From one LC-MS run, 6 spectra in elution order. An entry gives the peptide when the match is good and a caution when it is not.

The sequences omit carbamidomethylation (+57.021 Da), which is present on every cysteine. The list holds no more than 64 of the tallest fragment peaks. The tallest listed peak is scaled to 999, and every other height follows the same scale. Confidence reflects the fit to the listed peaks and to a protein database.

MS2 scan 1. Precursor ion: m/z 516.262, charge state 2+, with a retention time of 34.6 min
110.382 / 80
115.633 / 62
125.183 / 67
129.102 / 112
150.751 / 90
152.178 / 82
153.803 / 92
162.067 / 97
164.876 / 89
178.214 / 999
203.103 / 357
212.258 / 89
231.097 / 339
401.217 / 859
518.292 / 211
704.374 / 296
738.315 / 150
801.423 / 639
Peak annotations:
y3: 518.292
y4: 704.374
y5: 801.423
y5(2+): 401.217
b2: 231.097
y1-H2O: 129.102
a2: 203.103
Call: TEPWK(gg)EK, 0.85; alternatively TEPWKEK(gg), 0.15
Same sequence; the site is what is uncertain.

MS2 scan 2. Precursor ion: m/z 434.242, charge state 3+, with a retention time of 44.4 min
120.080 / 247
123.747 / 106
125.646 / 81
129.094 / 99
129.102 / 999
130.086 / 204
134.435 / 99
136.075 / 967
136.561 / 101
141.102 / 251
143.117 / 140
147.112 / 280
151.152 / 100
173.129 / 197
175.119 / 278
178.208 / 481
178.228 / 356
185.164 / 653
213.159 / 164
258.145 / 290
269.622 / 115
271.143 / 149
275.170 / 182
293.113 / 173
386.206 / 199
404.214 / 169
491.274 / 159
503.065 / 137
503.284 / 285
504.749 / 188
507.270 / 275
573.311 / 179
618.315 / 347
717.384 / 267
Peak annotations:
y1: 147.112
y2: 275.170
y3: 404.214
y4: 503.284
y5: 618.315
y6: 717.384
b2: 213.159
y1-H2O: 129.102
y1-NH3: 130.086
y2-NH3: 258.145
y3-H2O: 386.206
a2: 185.164
Call: VLEK(gg)VDVEQK, 0.99

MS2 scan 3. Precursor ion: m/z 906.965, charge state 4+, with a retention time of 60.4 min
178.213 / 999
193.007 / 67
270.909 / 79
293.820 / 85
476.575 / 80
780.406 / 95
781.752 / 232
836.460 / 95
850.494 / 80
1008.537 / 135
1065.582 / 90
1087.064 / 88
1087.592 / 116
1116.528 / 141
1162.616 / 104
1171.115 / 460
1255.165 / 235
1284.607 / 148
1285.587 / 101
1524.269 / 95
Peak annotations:
y14(2+): 836.460
y19(2+): 1087.064
y21(2+): 1171.115
y23(2+): 1255.165
b11: 1116.528
b13: 1284.607
y21-NH3(2+): 1162.616
Call: GDK(gg)ADKASASAPAPASATEILLTPAREEQPPQHR, 0.30; alternatively GDKADK(gg)ASASAPAPASATEILLTPAREEQPPQHR, 0.30; alternatively something else, 0.40
Same sequence; the site is what is uncertain.

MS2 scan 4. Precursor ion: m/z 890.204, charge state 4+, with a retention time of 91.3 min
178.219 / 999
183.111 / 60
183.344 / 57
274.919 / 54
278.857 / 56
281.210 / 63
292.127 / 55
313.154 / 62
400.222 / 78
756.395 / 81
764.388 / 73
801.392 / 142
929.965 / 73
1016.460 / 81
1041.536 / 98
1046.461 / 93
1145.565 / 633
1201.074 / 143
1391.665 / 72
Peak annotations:
y18(2+): 1145.565
b4: 400.222
b7: 756.395
y19-NH3(2+): 1201.074
Call: LNATNIELATVQPGQNFHMFTK(gg)EELEEVIK, 0.50; alternatively LNATNIELATVQPGQNFHMFTKEELEEVIK(gg), 0.10; alternatively something else, 0.40
Same sequence; the site is what is uncertain.

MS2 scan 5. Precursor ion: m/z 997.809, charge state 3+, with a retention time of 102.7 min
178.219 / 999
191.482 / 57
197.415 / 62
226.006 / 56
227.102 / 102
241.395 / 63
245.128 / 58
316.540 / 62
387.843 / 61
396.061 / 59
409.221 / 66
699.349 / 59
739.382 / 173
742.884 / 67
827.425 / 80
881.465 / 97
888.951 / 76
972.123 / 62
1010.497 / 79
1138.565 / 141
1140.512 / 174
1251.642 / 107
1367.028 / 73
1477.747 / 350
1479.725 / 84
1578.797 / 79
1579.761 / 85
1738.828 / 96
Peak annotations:
y3: 409.221
y6: 881.465
y8: 1138.565
y9: 1251.642
y11: 1477.747
y11(2+): 739.382
y12: 1578.797
y13: 1738.828
b2: 245.128
b9: 1140.512
b6-H2O: 699.349
PE internal: 227.102
Call: FPLMLDMYELCTPELQEK(gg)MVSFR, 0.90

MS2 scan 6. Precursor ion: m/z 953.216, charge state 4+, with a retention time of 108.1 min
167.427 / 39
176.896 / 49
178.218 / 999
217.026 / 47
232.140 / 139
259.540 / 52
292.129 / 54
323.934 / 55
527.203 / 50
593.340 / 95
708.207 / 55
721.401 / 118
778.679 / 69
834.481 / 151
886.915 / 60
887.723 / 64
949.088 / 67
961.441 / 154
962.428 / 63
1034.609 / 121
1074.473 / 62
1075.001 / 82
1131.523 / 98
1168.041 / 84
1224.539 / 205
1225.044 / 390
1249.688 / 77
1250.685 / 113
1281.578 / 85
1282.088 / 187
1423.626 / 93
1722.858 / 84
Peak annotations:
y2: 232.140
y5: 593.340
y6: 721.401
y7: 834.481
y9: 1034.609
y11: 1249.688
b17(2+): 961.441
b19(2+): 1074.473
b20(2+): 1131.523
b22(2+): 1224.539
b26-NH3(2+): 1423.626
FGS internal: 292.129
b22(2+) M+1: 1225.044
y11 M+1: 1250.685
Call: MGPHFYGFGSQLLHFDSPENADISQSLLQTFIGR, 0.90

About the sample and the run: The sample analysed here came from Homo sapiens. Sample conditions: strain: HEK293T; material: cells; genotype: mysterin RING finger and RZ finger mutant (H4014N/H4509A) overexpression; extract: K-ε-GG ubiquitin remnant peptide enrichment. The enzyme used for digestion was trypsin. MS instrument: Orbitrap Fusion Lumos | fragmentation: HCD.